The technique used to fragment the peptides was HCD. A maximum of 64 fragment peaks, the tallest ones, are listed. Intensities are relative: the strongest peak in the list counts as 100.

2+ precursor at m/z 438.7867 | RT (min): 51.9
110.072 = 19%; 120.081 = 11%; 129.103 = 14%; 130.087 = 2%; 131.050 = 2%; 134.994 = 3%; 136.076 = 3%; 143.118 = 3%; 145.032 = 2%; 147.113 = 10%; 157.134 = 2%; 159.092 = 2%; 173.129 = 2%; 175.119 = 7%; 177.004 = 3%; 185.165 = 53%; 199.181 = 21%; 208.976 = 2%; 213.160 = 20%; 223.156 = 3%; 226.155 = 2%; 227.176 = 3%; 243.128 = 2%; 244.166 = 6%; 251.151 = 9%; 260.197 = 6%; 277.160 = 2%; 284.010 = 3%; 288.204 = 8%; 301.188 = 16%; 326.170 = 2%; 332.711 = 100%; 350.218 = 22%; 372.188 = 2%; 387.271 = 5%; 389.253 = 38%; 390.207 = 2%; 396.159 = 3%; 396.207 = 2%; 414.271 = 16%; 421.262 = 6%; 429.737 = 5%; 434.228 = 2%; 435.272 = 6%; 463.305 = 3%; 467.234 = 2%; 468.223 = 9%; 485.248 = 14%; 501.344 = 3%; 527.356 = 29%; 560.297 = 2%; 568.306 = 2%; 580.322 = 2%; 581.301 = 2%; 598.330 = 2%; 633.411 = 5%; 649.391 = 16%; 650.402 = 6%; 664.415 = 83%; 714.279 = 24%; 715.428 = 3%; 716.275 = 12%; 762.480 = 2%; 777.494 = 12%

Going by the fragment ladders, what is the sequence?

The precursor ion (m/z 438.7867, charge 2+) has a neutral mass of 875.559 Da.

y series (read from the C-terminus; start 19.018, water plus a proton):
y1 147.113: +128.095 = K
y2 244.166: +97.053 = P
y3 301.188: +57.022 = G
y4 414.271: +113.083 = L/I
y5 527.356: +113.085 = L/I
y6 664.415: +137.059 = H
y7 777.494: +113.079 = L/I
What is left from the last y ion to MH+: 99.07 = V

We read the b series from the N-terminus, starting from a proton (1.007):
b2 213.160: +212.153 = possibly L/I + V
b3 350.218: +137.058 = H
b4 463.305: +113.087 = L/I
b6 633.411: +170.106 = possibly A + V, or G + L/I
Last b -> MH+ - H2O (whole peptide): 225.14 = possibly K + P

The peptide in the match is VLHLLGPK, at 875.559 Da by calculation. Note that the steps do not separate L from I.

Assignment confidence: 0.99
What each peak is:
* 332.711 = y6++
* 664.415 = y6
* 185.165 = a2
* 389.253 = y7++
* 527.356 = y5
* 350.218 = b3
* 199.181 = internal LL-CO
* 213.160 = b2
* 110.072 = immonium H
* 301.188 = y3
* 414.271 = y4
* 129.103 = y1-H2O
* 777.494 = y7
* 147.113 = y1
* 251.151 = internal LH
* 244.166 = y2
* 633.411 = b6
* 223.156 = internal LH-CO
* 227.176 = internal LL
* 463.305 = b4
* 226.155 = y2-H2O
* 130.087 = y1-NH3